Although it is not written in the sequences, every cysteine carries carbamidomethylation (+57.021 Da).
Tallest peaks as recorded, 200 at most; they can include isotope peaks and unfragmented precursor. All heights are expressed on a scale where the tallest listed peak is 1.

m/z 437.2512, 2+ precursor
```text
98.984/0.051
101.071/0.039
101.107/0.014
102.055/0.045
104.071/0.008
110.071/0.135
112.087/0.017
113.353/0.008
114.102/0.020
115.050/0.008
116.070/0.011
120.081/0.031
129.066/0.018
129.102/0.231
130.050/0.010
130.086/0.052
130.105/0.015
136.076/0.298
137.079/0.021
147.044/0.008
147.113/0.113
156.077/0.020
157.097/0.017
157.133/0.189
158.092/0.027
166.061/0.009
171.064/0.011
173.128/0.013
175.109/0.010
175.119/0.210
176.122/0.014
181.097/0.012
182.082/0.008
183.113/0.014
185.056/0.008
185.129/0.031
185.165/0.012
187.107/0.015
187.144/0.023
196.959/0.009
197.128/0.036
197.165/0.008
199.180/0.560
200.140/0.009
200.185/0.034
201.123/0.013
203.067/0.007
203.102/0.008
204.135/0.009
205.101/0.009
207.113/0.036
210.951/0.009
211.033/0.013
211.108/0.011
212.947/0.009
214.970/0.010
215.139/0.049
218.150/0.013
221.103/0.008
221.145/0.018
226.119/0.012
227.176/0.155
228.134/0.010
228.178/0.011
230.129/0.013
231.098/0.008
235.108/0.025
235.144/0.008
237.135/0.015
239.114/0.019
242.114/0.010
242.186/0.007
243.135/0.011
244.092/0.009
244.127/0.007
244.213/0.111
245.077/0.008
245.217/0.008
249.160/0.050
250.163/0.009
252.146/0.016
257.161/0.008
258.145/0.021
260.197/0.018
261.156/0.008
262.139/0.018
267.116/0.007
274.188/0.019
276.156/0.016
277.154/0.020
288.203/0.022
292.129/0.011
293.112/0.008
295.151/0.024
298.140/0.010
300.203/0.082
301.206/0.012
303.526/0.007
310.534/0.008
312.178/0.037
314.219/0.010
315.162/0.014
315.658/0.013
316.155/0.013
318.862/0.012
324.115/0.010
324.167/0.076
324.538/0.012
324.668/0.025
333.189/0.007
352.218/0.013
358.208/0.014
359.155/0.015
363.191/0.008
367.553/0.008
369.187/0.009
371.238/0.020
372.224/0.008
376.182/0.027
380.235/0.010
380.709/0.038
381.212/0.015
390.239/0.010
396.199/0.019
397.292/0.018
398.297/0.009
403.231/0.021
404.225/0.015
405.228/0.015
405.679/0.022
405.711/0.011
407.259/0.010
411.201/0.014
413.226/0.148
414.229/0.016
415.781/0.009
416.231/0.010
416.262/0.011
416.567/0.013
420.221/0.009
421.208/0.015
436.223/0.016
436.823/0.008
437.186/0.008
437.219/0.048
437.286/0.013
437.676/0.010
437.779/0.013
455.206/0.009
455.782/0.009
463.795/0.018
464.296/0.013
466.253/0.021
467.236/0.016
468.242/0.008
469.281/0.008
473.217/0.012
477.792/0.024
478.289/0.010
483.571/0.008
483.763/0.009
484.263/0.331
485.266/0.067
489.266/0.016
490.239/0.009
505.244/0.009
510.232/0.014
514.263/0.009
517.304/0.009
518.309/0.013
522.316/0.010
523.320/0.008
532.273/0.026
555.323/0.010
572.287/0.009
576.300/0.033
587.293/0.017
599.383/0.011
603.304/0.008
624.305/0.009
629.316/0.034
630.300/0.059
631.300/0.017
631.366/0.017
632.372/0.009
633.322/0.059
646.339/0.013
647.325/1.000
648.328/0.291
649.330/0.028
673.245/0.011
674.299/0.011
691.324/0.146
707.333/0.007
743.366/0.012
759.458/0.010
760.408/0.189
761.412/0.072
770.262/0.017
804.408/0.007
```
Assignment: LLYATHR
Estimated probability: 99%
Also possible: n/a
Modifications: none
Chemical formula: C40H64N12O10
Monoisotopic mass: 872.4868 Da
Mass error: +1.2 ppm
Intensity explained: 58%
Bonds covered: 6 of 6
Measured neutral mass: 872.488 Da
Residues the ladder does not order: none
What each peak is:
- 175.119: y1 +R
- 312.178: y2 +H
- 413.226: y3 +T
- 484.263: y4 +A
- 647.325: y5 +Y
- 324.167: y5++
- 760.408: y6 +L
- 380.709: y6++
- 227.176: b2 +LL
- 390.239: b3 +Y
- 158.092: y1-NH3
- 295.151: y2-NH3
- 396.199: y3-NH3
- 466.253: y4-H2O
- 467.236: y4-NH3
- 629.316: y5-H2O
- 630.300: y5-NH3
- 315.162: y5-H2O++
- 199.180: a2
- 207.113: internal-YA-CO
- 221.103: internal-TH-H2O
- 235.108: internal-YA
- 239.114: internal-TH
- 249.160: internal-LY-CO
- 277.154: internal-LY
- 473.217: internal-YATH
- 110.071: Imm-H
- 112.087: Imm-R-NH3
- 136.076: Imm-Y
- 137.079: Imm-Y M+1
- 176.122: y1 M+1
- 200.185: a2 M+1
- 228.178: b2 M+1
- 250.163: internal-LY-CO M+1
- 324.668: y5++ M+1
- 381.212: y6++ M+1
- 414.229: y3 M+1
- 468.242: y4-NH3 M+1
- 485.266: y4 M+1
- 631.300: y5-NH3 M+1
- 648.328: y5 M+1
- 649.330: y5 M+2
- 761.412: y6 M+1
Likely also present: AIDSLNDK/2 at m/z 438.23, with y1 147.113, b2 185.129, y2 262.139, y3 376.182, y4 489.266, y5 576.300, y6 691.324, y7 804.408

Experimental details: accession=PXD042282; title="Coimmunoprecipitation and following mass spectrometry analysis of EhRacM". The biological material was derived from Entamoeba histolytica HM-1:IMSS. Conditions of this sample: strain: HM-1:IMSS; material: trophozoites; genotype: empty vector (pEhEx-HA mock); treatment: DSP crosslinking; medium: BIS medium; extract: anti-HA co-immunoprecipitation eluate. Digestion protease: trypsin. Spectra from Orbitrap Fusion Lumos.